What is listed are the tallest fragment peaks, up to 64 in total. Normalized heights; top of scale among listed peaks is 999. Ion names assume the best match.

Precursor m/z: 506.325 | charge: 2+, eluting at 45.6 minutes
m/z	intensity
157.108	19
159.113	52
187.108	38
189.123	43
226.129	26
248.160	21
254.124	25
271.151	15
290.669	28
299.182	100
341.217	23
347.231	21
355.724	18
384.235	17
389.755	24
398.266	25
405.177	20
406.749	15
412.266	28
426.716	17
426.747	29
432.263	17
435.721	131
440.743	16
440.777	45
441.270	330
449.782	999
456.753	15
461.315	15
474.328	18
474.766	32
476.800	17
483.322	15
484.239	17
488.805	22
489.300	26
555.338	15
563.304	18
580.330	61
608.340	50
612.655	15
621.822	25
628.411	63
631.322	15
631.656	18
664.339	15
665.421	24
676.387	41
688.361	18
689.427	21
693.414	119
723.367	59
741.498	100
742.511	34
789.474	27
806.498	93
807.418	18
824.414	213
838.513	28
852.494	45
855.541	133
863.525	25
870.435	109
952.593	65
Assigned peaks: y2 +GL = 189.123, y6 = 628.411, y7 +I = 741.498, y8 +N = 855.541, b2 +RN = 271.151, b3 +I = 384.235, b5(2+) +GR = 299.182, b6(2+) +I = 355.724, b7(2+) +L = 412.266, b8(2+) +G = 440.777, y8-NH3 = 838.513, b2-NH3 = 254.124, b5-NH3 = 580.330, b5-NH3(2+) = 290.669, b6-NH3 = 693.414, b7-NH3 = 806.498, b8-NH3 = 863.525, b8-NH3(2+) = 432.263
Peptide call: RNIGRILGL (prob. 99%)
Modified residues: none
Calculated monoisotopic mass: 1010.6349 Da
Cleavages seen: 7 of 8
Protein: E3 ubiquitin-protein ligase UBR5 (UBR5, O95071)
Taxon: Homo sapiens
Measured neutral mass: 1010.635 Da
Stretches of unproven order: G4-R5
Likely also present: AAFDGGFTVK [z=2] - y3 = 347.231, b4 = 405.177, y6 = 608.340, y7 = 723.367, y8 = 870.435

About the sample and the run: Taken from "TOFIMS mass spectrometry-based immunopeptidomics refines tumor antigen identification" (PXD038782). Source organism: Homo sapiens. Experimental condition: extract: HLA ligand immunoaffinity purification; method: Orbitrap Fusion Lumos DDA. Data were acquired on peptides that had not been treated with a protease. Note that fragmentation was by CID.